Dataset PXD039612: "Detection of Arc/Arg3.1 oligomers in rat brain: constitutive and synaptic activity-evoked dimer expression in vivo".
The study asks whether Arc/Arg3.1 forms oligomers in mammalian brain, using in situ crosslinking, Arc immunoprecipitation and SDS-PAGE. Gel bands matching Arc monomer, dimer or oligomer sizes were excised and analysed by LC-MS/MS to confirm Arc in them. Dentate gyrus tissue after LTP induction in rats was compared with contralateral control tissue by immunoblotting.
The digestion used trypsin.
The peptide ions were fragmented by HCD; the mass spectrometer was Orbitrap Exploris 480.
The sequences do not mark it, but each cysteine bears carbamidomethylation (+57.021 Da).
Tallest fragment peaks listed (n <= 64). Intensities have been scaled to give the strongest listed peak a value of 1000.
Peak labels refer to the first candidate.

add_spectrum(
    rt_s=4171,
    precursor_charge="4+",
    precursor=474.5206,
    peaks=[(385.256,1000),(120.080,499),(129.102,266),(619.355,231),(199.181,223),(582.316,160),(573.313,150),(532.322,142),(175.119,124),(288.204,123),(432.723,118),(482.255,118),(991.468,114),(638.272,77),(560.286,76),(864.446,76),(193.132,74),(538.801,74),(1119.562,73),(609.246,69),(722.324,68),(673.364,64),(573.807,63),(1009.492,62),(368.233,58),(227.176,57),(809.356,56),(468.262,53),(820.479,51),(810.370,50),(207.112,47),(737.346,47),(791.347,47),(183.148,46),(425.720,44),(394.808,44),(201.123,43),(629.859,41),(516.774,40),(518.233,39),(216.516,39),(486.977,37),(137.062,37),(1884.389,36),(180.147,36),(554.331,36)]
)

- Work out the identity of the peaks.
  y3 = 385.256 | immonium F = 120.080 | y5 = 619.355 | a2 = 199.181 | b10++ = 582.316 | b10-H2O++ = 573.313 | y4 = 532.322 | y1 = 175.119 | y2 = 288.204 | b7++ = 432.723 | b8++ = 482.255 | b7 = 864.446 | y3++ = 193.132 | b9++ = 538.801 | internal PCN(+0.98)HV = 609.246 | b12-H2O++ = 673.364 | b10-NH3++ = 573.807 | y3-NH3 = 368.233 | b2 = 227.176 | internal LS = 201.123 | b11-H2O++ = 629.859

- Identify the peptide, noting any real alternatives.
  IIKPCN(+0.98)HVLSLSFPIR
Reliability: 0.95

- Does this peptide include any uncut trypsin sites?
  No missed cleavages.

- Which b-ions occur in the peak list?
  b2, b7, b8, b9 and b10.

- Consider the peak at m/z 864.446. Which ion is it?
  Assignment for m/z 864.446: b7, i.e. the first 7 residues (IIKPCNH), charge 1+.